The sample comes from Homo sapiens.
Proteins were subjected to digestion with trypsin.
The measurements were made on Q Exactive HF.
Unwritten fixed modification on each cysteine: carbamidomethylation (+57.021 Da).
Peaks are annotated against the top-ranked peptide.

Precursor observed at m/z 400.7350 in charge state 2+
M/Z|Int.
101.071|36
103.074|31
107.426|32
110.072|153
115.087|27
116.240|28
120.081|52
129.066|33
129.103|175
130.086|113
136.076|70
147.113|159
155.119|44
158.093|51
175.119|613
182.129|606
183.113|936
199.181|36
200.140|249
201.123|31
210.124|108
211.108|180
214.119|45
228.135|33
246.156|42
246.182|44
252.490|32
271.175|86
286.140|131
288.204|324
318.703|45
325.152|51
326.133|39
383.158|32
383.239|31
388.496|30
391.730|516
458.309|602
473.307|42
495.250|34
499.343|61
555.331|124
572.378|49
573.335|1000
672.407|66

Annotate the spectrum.
y1 (175.119), y2 (288.204), y4 (458.309), y5 (573.335), y6 (672.407), b2 (228.135), y1-17 (158.093), y2-17 (271.175), y5-18 (555.331), b2-18 (210.124), b2-17 (211.108), b3-18 (325.152), b3-17 (326.133), b4-17 (383.158), a1 (101.071), a2 (200.140), parent-18(2+) (391.730), internal DGL (286.140)

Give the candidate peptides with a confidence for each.
QVDGLIR
Chance of being right: 99%
Not ruled out: nothing close

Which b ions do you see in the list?
b2.

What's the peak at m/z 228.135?
Identity of m/z 228.135: b2 - the first 2 residues (QV), charge 1+.

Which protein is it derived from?
WASH complex subunit 2A (WASHC2A, Q641Q2), residues 64 to 70; the same sequence is also encoded elsewhere (other genes: 1).

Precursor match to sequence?
The calculated m/z is 400.7349, so the error is +0.3 ppm.